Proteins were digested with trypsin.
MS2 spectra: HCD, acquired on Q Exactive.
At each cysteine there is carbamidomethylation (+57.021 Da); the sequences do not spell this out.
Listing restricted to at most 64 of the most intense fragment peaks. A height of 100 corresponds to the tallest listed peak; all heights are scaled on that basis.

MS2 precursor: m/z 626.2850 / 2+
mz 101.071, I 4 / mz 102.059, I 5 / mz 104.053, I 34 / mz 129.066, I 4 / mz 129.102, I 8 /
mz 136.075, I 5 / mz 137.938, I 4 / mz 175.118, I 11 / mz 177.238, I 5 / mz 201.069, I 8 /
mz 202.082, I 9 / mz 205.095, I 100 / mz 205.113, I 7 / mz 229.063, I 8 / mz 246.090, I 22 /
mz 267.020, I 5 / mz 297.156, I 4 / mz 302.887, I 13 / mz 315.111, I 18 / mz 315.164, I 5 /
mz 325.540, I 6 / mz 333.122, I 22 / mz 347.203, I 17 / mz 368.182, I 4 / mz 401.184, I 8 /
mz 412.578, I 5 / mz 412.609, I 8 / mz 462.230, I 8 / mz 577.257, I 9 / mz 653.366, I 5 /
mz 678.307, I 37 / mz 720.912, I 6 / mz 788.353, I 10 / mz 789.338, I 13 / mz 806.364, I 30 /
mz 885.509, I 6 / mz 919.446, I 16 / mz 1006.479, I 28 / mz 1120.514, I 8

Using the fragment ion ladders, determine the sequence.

In neutral form, the 2+ precursor at m/z 626.2850 has a mass of 1250.555 Da.

y ions in order from the C-terminus, measured from water plus a proton (19.018):
y1 175.118: +156.100 = R
y3 347.203: +172.085 = possibly A + T
y4 462.230: +115.027 = D
y5 577.257: +115.027 = D
y6 678.307: +101.050 = T
y7 806.364: +128.057 = Q
y8 919.446: +113.082 = L/I
y9 1006.479: +87.033 = S
y10 1120.514: +114.035 = N
From the last y ion up to MH+: 131.05 = M

b fragments, read from the N-terminus, starting with one proton (1.007):
b2 246.090: +245.083 = possibly M + N
b3 333.122: +87.032 = S

Combined: MNSLQTDD(172.085 Da)R. These steps give only the mass of each gap. L is written for L/I.

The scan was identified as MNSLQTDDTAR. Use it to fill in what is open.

172.085 Da is TA, whose residues add up to 172.085.
The whole peptide comes to 1250.556 Da, against 1250.555 measured.

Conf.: high, 99%
Marked peaks:
- 175.118: y1
- 347.203: y3
- 462.230: y4
- 577.257: y5
- 678.307: y6
- 806.364: y7
- 919.446: y8
- 1006.479: y9
- 1120.514: y10
- 246.090: b2
- 333.122: b3
- 788.353: y7-H2O
- 789.338: y7-NH3
- 229.063: b2-NH3
- 315.111: b3-H2O
- 202.082: int. NS
- 297.156: int. NSL-H2O
- 315.164: int. NSL
- 101.071: immonium Q
- 104.053: immonium M